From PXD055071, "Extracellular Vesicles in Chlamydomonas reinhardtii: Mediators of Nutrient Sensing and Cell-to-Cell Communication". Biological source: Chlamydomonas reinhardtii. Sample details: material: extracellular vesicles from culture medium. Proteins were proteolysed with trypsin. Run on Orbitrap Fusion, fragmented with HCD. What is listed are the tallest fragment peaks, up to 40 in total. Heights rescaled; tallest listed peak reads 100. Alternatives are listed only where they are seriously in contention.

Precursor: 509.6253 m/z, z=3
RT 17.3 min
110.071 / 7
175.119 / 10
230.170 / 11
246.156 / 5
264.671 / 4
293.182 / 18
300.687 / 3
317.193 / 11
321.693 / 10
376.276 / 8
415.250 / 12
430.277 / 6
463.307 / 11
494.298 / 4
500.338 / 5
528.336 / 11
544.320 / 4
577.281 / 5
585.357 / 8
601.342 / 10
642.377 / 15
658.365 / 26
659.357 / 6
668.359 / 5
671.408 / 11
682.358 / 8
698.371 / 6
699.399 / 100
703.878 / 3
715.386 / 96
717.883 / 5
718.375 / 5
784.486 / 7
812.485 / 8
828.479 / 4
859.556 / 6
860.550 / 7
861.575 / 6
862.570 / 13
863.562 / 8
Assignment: (+229.16)-AGGLGGGLGGGNIAAR
P(correct): 99%
Mods: a TMT 6/10/11-plex tag on the N-terminus; Mass error: +0.8 ppm; Explained intensity: 70%; Cleavages seen: 13 of 15; Protein match: YdbS-like PH domain-containing protein (CHLRE_01g025350v5, A0A2K3E6F2); Neutral mass: 1525.854 Da; Order not fixed by the main ion series: A1-G3
Peak identities: 175.119 (y1+), 246.156 (y2+), 317.193 (y3+), 430.277 (y4+), 544.320 (y5+), 601.342 (y6+), 658.365 (y7+), 715.386 (y8+), 415.250 (b3+), 528.336 (b4+), 585.357 (b5+), 642.377 (b6+), 699.399 (b7+), 812.485 (b8+), 500.338 (a4+), 671.408 (a7+), 784.486 (a8+), 230.170 (cleaved tag)